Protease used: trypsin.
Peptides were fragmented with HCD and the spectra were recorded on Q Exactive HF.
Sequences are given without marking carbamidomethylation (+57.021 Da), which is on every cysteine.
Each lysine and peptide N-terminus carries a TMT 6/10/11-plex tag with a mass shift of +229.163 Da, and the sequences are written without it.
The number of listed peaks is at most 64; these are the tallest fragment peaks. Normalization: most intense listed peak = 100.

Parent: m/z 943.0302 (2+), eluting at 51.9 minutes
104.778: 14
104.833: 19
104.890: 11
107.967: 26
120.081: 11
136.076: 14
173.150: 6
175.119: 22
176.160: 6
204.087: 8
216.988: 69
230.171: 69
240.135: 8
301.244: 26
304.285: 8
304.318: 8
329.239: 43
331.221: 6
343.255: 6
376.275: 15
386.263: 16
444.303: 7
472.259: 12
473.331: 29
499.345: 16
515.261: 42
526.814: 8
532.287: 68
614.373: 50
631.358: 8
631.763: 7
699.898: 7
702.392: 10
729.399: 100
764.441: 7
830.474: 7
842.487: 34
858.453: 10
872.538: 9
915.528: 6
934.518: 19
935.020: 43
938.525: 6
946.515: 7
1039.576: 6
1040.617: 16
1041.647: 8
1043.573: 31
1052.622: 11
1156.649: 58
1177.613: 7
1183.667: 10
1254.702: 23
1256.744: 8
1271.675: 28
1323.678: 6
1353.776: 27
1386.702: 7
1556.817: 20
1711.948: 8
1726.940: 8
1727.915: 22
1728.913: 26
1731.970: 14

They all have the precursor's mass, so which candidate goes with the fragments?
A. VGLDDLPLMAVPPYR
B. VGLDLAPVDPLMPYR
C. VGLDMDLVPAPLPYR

Pick A, VGLDDLPLMAVPPYR.

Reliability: 99%
Explained peaks:
y1 175.119
y4 532.287
y5 631.358
y6 702.392
y8 946.515
y9 1043.573
y10 1156.649
y11 1271.675
y12 1386.702
y14 1556.817
b1 329.239
b2 386.263
b3 499.345
b4 614.373
b5 729.399
b6 842.487
b8 1052.622
b9 1183.667
b10 1254.702
b11 1353.776
y4-NH3 515.261
a1 301.244
precursor-NH3^2 934.518
Y immonium 136.076
whole tag 230.171
precursor-NH3^2 iso1 935.020